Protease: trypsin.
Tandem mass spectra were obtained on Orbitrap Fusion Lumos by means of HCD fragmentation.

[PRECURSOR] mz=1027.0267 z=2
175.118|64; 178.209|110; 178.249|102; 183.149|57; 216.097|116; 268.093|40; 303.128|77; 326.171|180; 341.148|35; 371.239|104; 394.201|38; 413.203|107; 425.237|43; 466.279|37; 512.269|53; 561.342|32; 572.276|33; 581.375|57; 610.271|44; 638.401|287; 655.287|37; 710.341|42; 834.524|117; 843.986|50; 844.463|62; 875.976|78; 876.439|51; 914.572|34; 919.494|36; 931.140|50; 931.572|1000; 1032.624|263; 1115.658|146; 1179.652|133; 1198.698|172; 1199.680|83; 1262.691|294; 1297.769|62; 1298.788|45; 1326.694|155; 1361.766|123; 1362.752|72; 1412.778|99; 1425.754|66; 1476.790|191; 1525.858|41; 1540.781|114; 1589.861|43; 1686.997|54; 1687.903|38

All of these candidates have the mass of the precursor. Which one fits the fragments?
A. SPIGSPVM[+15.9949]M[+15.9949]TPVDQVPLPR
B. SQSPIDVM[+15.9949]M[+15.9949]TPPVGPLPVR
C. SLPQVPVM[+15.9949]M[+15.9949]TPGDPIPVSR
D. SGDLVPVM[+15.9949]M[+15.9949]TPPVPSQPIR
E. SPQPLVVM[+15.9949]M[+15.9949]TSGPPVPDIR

B, which is SQSPIDVM[+15.9949]M[+15.9949]TPPVGPLPVR.

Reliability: 99%
Interpreted peaks:
175.118  y1+
216.097  b2+
303.128  b3+
326.171  internal PID
371.239  y3+
413.203  internal SPID
425.237  internal PIDV
572.276  internal PIDVM[+15.9949]
581.375  y5+
638.401  y6+
710.341  b7-NH3+
834.524  y8+
875.976  y16++
931.572  y9+
1032.624  y10+
1115.658  y11-CH4SO+
1179.652  y11+
1262.691  y12-CH4SO+
1326.694  y12+
1425.754  y13+
1476.790  y14-CH4SO+
1540.781  y14+
1589.861  y15-CH4SO+